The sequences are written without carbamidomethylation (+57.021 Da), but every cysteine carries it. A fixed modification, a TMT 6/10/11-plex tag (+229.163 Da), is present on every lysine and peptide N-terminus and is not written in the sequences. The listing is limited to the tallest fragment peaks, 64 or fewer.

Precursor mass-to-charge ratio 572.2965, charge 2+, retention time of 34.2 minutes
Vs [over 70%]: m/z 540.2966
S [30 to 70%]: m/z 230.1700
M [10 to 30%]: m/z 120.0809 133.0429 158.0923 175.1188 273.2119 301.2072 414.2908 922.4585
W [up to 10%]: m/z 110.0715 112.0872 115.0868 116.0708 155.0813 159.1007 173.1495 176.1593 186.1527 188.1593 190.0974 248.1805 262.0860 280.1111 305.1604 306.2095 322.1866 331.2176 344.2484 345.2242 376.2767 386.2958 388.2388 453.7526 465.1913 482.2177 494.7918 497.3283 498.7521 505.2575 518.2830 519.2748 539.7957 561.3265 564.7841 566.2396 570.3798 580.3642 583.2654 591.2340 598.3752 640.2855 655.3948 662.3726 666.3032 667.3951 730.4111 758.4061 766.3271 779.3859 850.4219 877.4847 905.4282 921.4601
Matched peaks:
y1	175.1188
y2	322.1866
y3	482.2177
y4	583.2654
b1	301.2072
b2	414.2908
b3	561.3265
b4	662.3726
y1-NH3	158.0923
y2-NH3	305.1604
y3-NH3	465.1913
y4-NH3	566.2396
y5-CH4SO	666.3032
y6-CH4SO	779.3859
b3-CH4SO	497.3283
b4-CH4SO	598.3752
b5-CH4SO	758.4061
a1	273.2119
a2	386.2958
p-CH4SO²⁺	540.2966
imm(R-NH3)	112.0872
imm(F)	120.0809
imm(C(cam))	133.0429
intact tag	230.1700
First choice: ALM(ox)TCFR
Probability: 99%
Modifications: oxidation on M3 | Chemical formula: C46[13C]4H83N12[15N]O13S2 | Calculated mass: 1142.5779 Da | Precursor mass error: +0.5 ppm | Share of listed intensity explained: 69% | Termini: one end was not made by the enzyme | Order not shown by the fragments: none

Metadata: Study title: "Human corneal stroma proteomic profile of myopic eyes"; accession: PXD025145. The analysed material came from Homo sapiens. Conditions of this sample: run type: fraction series; material: corneal stroma tissue (surgical lenticule); clinical group: myopia; tmt channels: low myopia (3 pools) and high myopia (3 pools); fraction: fraction 11. Proteolysis was carried out with trypsin. Run on Q Exactive, fragmented with HCD.